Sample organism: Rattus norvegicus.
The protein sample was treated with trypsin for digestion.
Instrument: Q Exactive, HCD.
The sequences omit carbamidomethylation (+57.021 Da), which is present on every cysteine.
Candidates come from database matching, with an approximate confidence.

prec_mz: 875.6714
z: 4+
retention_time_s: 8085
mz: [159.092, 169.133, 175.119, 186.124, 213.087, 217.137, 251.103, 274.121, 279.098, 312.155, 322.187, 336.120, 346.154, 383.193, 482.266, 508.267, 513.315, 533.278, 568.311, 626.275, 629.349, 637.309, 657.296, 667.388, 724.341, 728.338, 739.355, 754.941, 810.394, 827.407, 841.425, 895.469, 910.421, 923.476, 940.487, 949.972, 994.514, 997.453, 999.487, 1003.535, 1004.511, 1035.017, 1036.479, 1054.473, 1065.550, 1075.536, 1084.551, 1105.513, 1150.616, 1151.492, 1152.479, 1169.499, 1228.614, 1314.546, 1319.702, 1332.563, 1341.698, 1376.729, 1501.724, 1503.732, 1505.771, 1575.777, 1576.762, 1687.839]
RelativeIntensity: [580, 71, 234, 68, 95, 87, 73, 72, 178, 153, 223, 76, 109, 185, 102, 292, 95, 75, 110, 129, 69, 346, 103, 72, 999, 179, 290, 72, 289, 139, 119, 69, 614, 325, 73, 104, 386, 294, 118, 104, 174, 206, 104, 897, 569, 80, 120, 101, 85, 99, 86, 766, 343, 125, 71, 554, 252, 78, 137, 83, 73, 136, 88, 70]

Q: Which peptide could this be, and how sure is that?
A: GVTACHIALAAYLCGKPDVAVYDGSWSEWFR
Confidence: 0.99

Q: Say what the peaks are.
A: 724.341 is y5; 1054.473 is y8; 1169.499 is y9; 910.421 is y6; 159.092 is imm W; 1065.550 is b11; 1332.563 is y10; 994.514 is b10; 637.309 is y4; 1228.614 is b12; 923.476 is b9; 997.453 is y7; 508.267 is y3; 739.355 is b7; 810.394 is b8; 1341.698 is b13; 175.119 is y1; 322.187 is y2; 1035.017 is b20²⁺; 383.193 is internal PDVA; 279.098 is internal YD; 312.155 is internal PDV; 1501.724 is b14; 626.275 is b6; 1314.546 is y10-H2O; 1084.551 is b21²⁺; 346.154 is internal CGK; 949.972 is b18²⁺; 1151.492 is y9-H2O; 213.087 is internal PD; 1152.479 is y9-NH3; 336.120 is internal YDG; 533.278 is b11²⁺; 251.103 is internal YD-CO; 274.121 is internal LC; 186.124 is internal GK